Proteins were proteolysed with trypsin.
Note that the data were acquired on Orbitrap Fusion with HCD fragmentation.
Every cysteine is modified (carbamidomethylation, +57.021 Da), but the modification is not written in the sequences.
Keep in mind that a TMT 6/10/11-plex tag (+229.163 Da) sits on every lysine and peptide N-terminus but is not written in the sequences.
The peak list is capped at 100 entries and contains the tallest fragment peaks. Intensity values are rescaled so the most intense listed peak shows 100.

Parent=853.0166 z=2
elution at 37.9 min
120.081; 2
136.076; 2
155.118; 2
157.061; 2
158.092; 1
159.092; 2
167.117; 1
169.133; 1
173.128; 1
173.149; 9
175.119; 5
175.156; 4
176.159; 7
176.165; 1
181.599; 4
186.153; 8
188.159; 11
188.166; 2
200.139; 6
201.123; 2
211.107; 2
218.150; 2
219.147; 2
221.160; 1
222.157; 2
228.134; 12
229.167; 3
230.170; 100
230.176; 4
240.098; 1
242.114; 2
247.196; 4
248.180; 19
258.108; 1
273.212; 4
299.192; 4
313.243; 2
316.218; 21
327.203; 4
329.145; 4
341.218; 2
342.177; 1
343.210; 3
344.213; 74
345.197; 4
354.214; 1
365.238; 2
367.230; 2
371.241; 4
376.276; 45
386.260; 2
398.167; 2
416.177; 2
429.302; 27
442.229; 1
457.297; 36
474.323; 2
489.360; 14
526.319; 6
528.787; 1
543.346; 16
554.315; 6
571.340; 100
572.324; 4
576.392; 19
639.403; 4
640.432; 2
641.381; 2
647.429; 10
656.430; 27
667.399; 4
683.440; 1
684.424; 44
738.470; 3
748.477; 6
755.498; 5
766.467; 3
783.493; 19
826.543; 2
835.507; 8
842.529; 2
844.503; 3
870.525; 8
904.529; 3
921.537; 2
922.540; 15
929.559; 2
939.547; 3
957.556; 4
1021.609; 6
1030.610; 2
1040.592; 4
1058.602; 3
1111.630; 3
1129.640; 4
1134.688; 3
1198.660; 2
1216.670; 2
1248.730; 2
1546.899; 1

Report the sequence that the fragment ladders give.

For precursor m/z 853.0166 and charge 2+: neutral mass 1704.019 Da.

y ions: C-terminus first, starting mass water plus a proton (19.018):
y1 376.276: +357.258 = K(+229.16)
y2 489.360: +113.084 = L/I
y3 576.392: +87.032 = S
y4 647.429: +71.037 = A
y5 748.477: +101.048 = T
y6 835.507: +87.030 = S
y7 922.540: +87.033 = S
y8 1021.609: +99.069 = V
y9 1134.688: +113.079 = L/I
y10 1248.730: +114.042 = N
Intact peptide (MH+) less the final y ion: 456.30 = a gap consistent with A + R, or L/I + N, or Q + V, after taking off the terminal +229.16

b ladder (N-terminus first), start = proton (1.007):
b1 344.213: +343.206 = N with the terminal +229.16
b2 457.297: +113.084 = L/I
b3 571.340: +114.043 = N
b4 684.424: +113.084 = L/I
b5 783.493: +99.069 = V
b6 870.525: +87.032 = S
b7 957.556: +87.031 = S
b8 1058.602: +101.046 = T
b9 1129.640: +71.038 = A
b10 1216.670: +87.030 = S
MH+ less water exceeds the last b ion by 470.35, corresponding to a gap consistent with K(+229.16) + L/I

The match is the peptide NLNLVSSTASIK. Its calculated mass is 1704.019 Da. The steps do not tell L from I, so the letters chosen there are not shown by the ladders.

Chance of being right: 99%
Fragment matches: internal SI-CO = 173.128; internal LN-CO = 200.139; internal SI = 201.123; internal LN = 228.134; whole tag = 230.170; a1 = 316.218; internal NLV = 327.203; internal LNL = 341.218; b1 = 344.213; y1 = 376.276; a2 = 429.302; b2 = 457.297; y2 = 489.360; a3 = 543.346; b3-NH3 = 554.315; b3 = 571.340; y3 = 576.392; y4 = 647.429; a4 = 656.430; b4-NH3 = 667.399; b4 = 684.424; y5 = 748.477; a5 = 755.498; b5-NH3 = 766.467; b5 = 783.493; y6 = 835.507; a6 = 842.529; parent-NH3^2 = 844.503; b6 = 870.525; y7-H2O = 904.529; y7 = 922.540; a7 = 929.559; b7-H2O = 939.547; b7 = 957.556; y8 = 1021.609; a8 = 1030.610; b8-H2O = 1040.592; b8 = 1058.602; b9-H2O = 1111.630; b9 = 1129.640; y9 = 1134.688; b10-H2O = 1198.660; b10 = 1216.670; y10 = 1248.730